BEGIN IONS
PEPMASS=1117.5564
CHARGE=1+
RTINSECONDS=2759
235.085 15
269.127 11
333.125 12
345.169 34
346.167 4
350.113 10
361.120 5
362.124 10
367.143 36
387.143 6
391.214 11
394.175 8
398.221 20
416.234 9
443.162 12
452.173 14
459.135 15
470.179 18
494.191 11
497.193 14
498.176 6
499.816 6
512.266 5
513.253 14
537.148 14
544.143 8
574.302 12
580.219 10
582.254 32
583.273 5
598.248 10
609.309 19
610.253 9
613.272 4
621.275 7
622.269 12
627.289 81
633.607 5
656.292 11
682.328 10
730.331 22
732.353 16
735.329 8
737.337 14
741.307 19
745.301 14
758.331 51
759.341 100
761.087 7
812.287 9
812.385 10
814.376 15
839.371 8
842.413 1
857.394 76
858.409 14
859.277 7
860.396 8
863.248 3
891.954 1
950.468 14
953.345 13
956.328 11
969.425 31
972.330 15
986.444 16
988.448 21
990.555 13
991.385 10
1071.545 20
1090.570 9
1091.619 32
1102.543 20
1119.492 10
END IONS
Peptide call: FLHDNMVEI (high, 99%)
PTMs: none | Elemental formula: C50H76N12O15S | Theoretical neutral mass: 1116.5274 Da | Error: +19.5 ppm | Intensity explained: 33% | Species: Homo sapiens | Observed mass: 1116.549 Da | Order not shown by the fragments: F1-H3
Explained peaks: b3 = 398.221, b4 = 513.253, b5 = 627.289, b6 = 758.331, b7 = 857.394, b8 = 986.444, b6-NH3 = 741.307, b8-NH3 = 969.425, a6 = 730.331, internal DNM = 361.120, internal HDN = 367.143, internal HDNM = 498.176, b7+i = 858.409

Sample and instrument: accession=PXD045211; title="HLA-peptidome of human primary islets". Species of origin: Homo sapiens. Recorded for this sample: material: pancreatic islets; clinical group: non-diabetic donor; treatment: none (untreated); extract: HLA class I-bound peptides (W6/32 immunoprecipitation). Proteolytic digestion was not part of the sample preparation. MS instrument: timsTOF SCP.